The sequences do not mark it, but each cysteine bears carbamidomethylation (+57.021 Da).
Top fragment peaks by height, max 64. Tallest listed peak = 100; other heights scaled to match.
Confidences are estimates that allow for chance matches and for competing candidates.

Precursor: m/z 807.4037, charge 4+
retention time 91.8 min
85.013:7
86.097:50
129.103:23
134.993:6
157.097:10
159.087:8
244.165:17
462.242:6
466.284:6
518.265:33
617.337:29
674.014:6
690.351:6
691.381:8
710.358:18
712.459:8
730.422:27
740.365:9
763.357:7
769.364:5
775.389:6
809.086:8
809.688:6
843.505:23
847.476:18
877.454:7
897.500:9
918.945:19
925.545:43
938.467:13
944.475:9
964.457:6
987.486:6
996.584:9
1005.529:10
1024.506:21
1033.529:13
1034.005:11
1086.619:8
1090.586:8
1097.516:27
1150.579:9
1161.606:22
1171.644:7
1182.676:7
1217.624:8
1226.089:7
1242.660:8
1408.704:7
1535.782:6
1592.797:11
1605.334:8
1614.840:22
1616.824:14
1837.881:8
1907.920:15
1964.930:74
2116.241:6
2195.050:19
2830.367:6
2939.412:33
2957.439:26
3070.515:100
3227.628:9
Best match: GVIQQLHAWGATGADELAGREENITFSMPK - 99%
PTMs: none
Formula: C141H220N40O45S
Cleavages seen: 17 of 29
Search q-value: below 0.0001
From protein: 4-hydroxy-3-methylbut-2-enyl diphosphate reductase (ispH, C3KDX7)
Position in protein: 278-307
Neutral mass: 3225.586 Da
Order taken from the database: G1-V2, Q4-H7, D15-E16, R20-I24, T25-F26, S27-M28, P29-K30
Fragment matches:
85.013:7 [?]
86.097:50 [imm. L/I]
129.103:23 [a2]
134.993:6 [?]
157.097:10 [b2]
159.087:8 [?]
244.165:17 [y2]
462.242:6 [y4]
466.284:6 [?]
518.265:33 [?]
617.337:29 [?]
674.014:6 [?]
690.351:6 [?]
691.381:8 [?]
710.358:18 [y6]
712.459:8 [?]
730.422:27 [?]
740.365:9 [y13^2]
763.357:7 [?]
769.364:5 [?]
775.389:6 [?]
809.086:8 [?]
809.688:6 [?]
843.505:23 [?]
847.476:18 [b8]
877.454:7 [?]
897.500:9 [?]
918.945:19 [y16^2]
925.545:43 [?]
938.467:13 [b19^2]
944.475:9 [?]
964.457:6 [?]
987.486:6 [?]
996.584:9 [?]
1005.529:10 [?]
1024.506:21 [y19-18^2]
1033.529:13 [?]
1034.005:11 [?]
1086.619:8 [?]
1090.586:8 [b10]
1097.516:27 [y21^2]
1150.579:9 [?]
1161.606:22 [b11]
1171.644:7 [?]
1182.676:7 [?]
1217.624:8 [?]
1226.089:7 [y23^2]
1242.660:8 [?]
1408.704:7 [y12]
1535.782:6 [y28^2]
1592.797:11 [y14]
1605.334:8 [?]
1614.840:22 [?]
1616.824:14 [?]
1837.881:8 [?]
1907.920:15 [y17]
1964.930:74 [y18]
2116.241:6 [?]
2195.050:19 [?]
2830.367:6 [?]
2939.412:33 [y27-18]
2957.439:26 [y27]
3070.515:100 [y28]
3227.628:9 [?]

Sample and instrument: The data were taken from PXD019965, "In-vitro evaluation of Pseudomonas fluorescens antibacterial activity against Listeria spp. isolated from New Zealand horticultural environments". The sample material stems from Pseudomonas fluorescens. The protein sample was treated with trypsin for digestion. MS used: TripleTOF 6600.